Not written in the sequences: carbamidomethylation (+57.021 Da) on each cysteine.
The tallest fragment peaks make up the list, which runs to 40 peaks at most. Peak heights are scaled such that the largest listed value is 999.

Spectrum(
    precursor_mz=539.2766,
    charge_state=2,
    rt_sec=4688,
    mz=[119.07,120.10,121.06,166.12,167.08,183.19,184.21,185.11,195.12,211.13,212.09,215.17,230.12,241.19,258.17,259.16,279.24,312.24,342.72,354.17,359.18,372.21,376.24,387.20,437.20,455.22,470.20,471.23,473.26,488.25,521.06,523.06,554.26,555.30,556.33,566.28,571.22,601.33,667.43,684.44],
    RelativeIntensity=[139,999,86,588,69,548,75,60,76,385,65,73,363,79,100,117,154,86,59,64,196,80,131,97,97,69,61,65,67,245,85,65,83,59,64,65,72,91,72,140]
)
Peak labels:
- y1, 166.12
- y2, 279.24
- y3, 376.24
- b2, 230.12
- b3, 359.18
- b4, 488.25
- b5, 601.33
- b4-H2O, 470.20
- b4-NH3, 471.23
- b6-H2O, 684.44
- immonium F, 120.10
First choice: TQEELTPLF
Estimated confidence: 99%
Mods: none
Formula: C49H76N10O17
Precursor error: -0.3 ppm
Intensity explained: 50%
Bond coverage: 7 of 8
Measured neutral mass: 1076.539 Da

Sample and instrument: Proteins were cut into peptides with trypsin. Fragmentation | HCD. Fragment masses are of low resolution, good to about 0.5 m/z.